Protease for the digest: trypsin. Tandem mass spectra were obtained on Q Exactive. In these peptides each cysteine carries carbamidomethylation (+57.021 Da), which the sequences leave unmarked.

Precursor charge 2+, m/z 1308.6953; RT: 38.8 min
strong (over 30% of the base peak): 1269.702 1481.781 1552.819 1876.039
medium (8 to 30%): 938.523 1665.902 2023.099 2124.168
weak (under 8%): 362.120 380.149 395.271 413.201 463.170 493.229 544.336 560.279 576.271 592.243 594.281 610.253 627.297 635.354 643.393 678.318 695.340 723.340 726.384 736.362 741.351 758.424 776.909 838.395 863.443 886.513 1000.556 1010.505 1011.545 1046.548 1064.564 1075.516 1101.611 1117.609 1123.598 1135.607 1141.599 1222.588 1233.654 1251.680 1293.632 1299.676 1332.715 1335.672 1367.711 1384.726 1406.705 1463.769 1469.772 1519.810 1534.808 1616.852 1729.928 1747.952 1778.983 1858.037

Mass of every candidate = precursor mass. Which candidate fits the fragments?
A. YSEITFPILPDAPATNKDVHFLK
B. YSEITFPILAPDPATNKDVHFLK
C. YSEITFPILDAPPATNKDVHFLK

B fits best. Matched b and y ions by option: 22 for A, 24 for B and 22 for C.

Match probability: 0.99
Annotated peaks: 380.15 b3 | 493.23 b4 | 576.27 b5-H2O | 594.28 b5 | 635.35 y11²⁺ | 643.39 y5 | 723.34 b6-H2O | 741.35 b6 | 758.42 y6 | 776.91 y14²⁺ | 838.40 b7 | 886.51 y7 | 938.52 y17²⁺ | 1000.56 y8 | 1046.55 b9-H2O | 1064.56 b9 | 1101.61 y9 | 1117.61 b10-H2O | 1135.61 b10 | 1251.68 y11-H2O | 1269.70 y11 | 1299.68 precursor-H2O²⁺ | 1367.71 y12-NH3 | 1384.73 y12 | 1463.77 y13-H2O | 1481.78 y13 | 1534.81 y14-H2O | 1552.82 y14 | 1665.90 y15 | 1778.98 y16 | 1858.04 y17-H2O | 1876.04 y17 | 2023.10 y18 | 2124.17 y19